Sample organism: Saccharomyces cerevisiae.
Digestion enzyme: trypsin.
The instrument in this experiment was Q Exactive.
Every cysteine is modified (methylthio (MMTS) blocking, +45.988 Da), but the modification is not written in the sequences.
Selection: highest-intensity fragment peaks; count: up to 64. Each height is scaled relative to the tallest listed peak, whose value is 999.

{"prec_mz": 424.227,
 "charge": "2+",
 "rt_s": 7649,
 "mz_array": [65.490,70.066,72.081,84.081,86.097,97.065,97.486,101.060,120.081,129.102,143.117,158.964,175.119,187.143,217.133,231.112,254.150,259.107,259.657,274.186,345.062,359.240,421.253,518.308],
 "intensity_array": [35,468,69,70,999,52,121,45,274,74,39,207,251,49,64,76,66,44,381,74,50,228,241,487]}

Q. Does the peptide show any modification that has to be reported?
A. Yes. Mods: cyclisation to pyroglutamate on the N-terminus.

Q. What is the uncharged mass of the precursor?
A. 846.439 Da, calculated as (m/z − 1.00728) × 2.

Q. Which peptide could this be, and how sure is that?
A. [Gln->pyro-Glu]-QFAPFVR (prob. 0.99)

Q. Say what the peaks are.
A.
| m/z | ion |
|---|---|
| 175.12 | y1 |
| 274.19 | y2 |
| 421.25 | y3 |
| 518.31 | y4 |
| 259.66 | y4++ |
| 259.11 | b2 |
| 231.11 | a2 |
| 70.07 | immonium P |
| 72.08 | immonium V |
| 120.08 | immonium F |

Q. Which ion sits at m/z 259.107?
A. That peak, m/z 259.107, is b2: the first 2 residues (QF), charge 1+.